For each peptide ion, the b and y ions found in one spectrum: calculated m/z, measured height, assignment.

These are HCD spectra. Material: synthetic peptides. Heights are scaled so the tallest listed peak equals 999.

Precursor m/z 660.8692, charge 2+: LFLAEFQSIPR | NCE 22
175.119 81 y1
261.160 431 b2
272.172 999 y2
374.244 160 b3
445.281 131 b4
472.288 60 y4
530.793 112 y9^2
574.324 90 b5
600.346 49 y5
604.327 134 y10^2
721.392 41 b6
747.415 112 y6
876.457 345 y7
947.495 223 y8
1049.567 34 b9
1060.579 158 y9
1207.647 41 y10

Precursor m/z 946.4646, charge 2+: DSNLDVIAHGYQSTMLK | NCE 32
147.113 248 y1
203.066 103 b2
260.197 283 y2
317.109 386 b3
391.237 134 y3
430.193 301 b4
492.285 58 y4
532.763 158 y9^2
545.220 489 b5
568.282 84 y10^2
579.317 183 y5
624.824 93 y11^2
644.289 419 b6
657.310 106 b12^2
674.358 173 y12^2
700.826 36 b13^2
707.376 116 y6
731.872 84 y13^2
757.373 127 b7
788.414 63 y14^2
828.410 100 b8
845.435 148 y15^2
870.439 120 y7
888.951 147 y16^2
927.460 746 y8
965.469 176 b9
1022.490 92 b10
1064.519 907 y9
1135.556 999 y10
1185.553 142 b11
1248.641 698 y11
1313.612 107 b12
1347.709 201 y12
1400.644 37 b13
1462.736 332 y13
1501.692 76 b14
1575.820 47 y14
1632.732 113 b15
1745.816 89 b16

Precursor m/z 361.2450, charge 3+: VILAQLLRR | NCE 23
175.119 16 y1
213.160 81 b2
222.656 1 y3^2
279.198 1 y4^2
326.244 2 b3
331.220 1 y2
343.227 13 y5^2
378.746 111 y6^2
397.281 1 b4
435.288 999 y7^2
444.304 2 y3
491.830 214 y8^2
557.388 2 y4
685.447 1 y5
756.484 1 y6

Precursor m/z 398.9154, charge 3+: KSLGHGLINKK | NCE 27
147.113 251 y1
262.153 119 b5^2
290.664 89 b6^2
336.724 105 y6^2
405.253 109 y7^2
433.764 209 y8^2
490.306 138 y9^2
502.335 173 y4
524.817 225 b10^2
533.822 999 y10^2
672.440 320 y6
920.531 80 b9

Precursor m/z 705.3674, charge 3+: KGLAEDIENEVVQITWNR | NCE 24
175.119 46 y1
288.648 34 y4^2
289.162 159 y2
345.190 20 y5^2
370.245 33 b4
409.219 141 y6^2
458.754 252 y7^2
475.241 417 y3
485.746 93 b9^2
499.287 57 b5
508.288 45 y8^2
550.267 941 b10^2
576.289 999 y4
599.801 622 b11^2
614.314 60 b6
629.831 17 y10^2
649.335 330 b12^2
689.373 724 y5
713.365 258 b13^2
727.398 122 b7
769.907 161 b14^2
817.432 974 y6
820.430 142 b15^2
856.441 207 b8
916.500 799 y7
970.484 136 b9
970.492 136 b17^2
1015.568 106 y8
1099.527 627 b10
1198.595 404 b11
1297.663 126 b12

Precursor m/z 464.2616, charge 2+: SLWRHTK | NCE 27
147.113 525 y1
201.123 391 b2
248.160 401 y2
340.685 124 b5^2
364.204 465 y5^2
391.209 441 b6^2
420.746 148 y6^2
541.320 183 y4
543.304 216 b4
680.363 541 b5
727.400 999 y5
781.410 380 b6

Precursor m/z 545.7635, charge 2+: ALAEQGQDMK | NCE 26
147.113 159 y1
185.128 516 b2
256.166 190 b3
278.153 88 y2
393.180 57 y3
453.703 131 y8^2
510.245 149 y9^2
513.267 270 b5
578.260 361 y5
706.319 304 y6
835.361 399 y7
906.399 999 y8

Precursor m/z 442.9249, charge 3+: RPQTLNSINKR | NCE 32
175.119 333 y1
191.614 54 b3^2
209.132 44 y3^2
242.137 71 b4^2
254.161 318 b2
265.674 70 y4^2
298.679 23 b5^2
303.214 110 y2
309.190 186 y5^2
355.701 52 b6^2
366.212 79 y6^2
382.220 327 b3
399.217 80 b7^2
417.257 981 y3
422.754 14 y7^2
473.277 12 y8^2
483.267 999 b4
530.341 335 y4
585.833 53 y10^2
596.352 445 b5
617.373 607 y5
710.394 263 b6
731.416 580 y6
797.426 237 b7
844.500 38 y7
910.510 13 b8
945.548 15 y8